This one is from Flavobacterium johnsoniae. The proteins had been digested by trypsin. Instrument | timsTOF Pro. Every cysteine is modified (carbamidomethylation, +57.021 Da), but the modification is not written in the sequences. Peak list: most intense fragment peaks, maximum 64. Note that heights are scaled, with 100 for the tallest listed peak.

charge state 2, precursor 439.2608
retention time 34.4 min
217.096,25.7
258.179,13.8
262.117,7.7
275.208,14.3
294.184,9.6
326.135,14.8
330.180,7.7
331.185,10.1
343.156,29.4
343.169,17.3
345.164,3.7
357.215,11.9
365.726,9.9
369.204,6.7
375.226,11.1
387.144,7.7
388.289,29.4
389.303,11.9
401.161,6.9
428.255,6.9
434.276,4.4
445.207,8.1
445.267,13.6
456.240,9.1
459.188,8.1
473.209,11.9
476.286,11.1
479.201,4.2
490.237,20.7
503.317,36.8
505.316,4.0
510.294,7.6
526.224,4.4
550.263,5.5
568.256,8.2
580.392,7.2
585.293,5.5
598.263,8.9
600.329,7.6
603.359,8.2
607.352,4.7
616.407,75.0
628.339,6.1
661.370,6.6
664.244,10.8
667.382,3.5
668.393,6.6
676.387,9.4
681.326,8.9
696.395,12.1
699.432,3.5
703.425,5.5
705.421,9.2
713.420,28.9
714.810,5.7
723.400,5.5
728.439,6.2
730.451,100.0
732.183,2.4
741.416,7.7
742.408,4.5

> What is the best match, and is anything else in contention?
1. FNLDIKK: 0.95

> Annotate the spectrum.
{"y2-17": 258.179, "b2": 262.117, "y2": 275.208, "y6-17(2+)": 357.215, "y6(2+)": 365.726, "y3": 388.289, "b4-17": 473.209, "b4": 490.237, "y4": 503.317, "b5-18": 585.293, "y5": 616.407, "y6-17": 713.420, "y6": 730.451}

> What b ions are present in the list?
b2 and b4.

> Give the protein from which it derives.
Adenylosuccinate synthetase (purA, A5FHR3), residues 89 to 95.

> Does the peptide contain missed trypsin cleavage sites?
1 in total, after K6.